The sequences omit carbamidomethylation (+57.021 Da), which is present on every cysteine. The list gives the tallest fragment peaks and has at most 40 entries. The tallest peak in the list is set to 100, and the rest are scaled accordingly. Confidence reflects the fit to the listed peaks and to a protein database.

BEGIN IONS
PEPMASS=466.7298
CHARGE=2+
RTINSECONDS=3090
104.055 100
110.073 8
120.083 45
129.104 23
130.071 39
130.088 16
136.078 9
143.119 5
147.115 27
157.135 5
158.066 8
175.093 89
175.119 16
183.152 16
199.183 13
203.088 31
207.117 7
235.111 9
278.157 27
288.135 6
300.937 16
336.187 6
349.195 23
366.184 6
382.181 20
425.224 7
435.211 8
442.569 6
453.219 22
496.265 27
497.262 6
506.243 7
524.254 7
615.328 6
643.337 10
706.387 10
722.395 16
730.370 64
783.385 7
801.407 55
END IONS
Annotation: 147.115 = y1+; 278.157 = y2+; 349.195 = y3+; 496.265 = y4+; 643.337 = y5+; 730.370 = y6+; 801.407 = y7+; 203.088 = b2+; 129.104 = y1-H2O+; 130.088 = y1-NH3+; 175.093 = a2+; 207.117 = int. SF-CO; 235.111 = int. SF; 366.184 = int. FFA; 382.181 = int. SFF; 453.219 = int. ASFF; 104.055 = imm. M; 120.083 = imm. F
Leading candidate: MASFFAMK
Estimated confidence: almost certain
Modified residues: none
Chemical formula: C43H65N9O10S2
Calculated mass: 931.4296 Da
Precursor mass error: +16.6 ppm
Matched intensity: 73%
Bond coverage: 7 of 7
Stretches of unproven order: none

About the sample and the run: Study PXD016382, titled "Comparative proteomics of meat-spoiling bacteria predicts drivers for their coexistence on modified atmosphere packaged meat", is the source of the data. Recorded for this sample: material: bacterial cells; medium: meat simulation medium; time: exponential growth phase. Digestion was done with trypsin. Data were collected with HCD fragmentation on Q Exactive HF-X.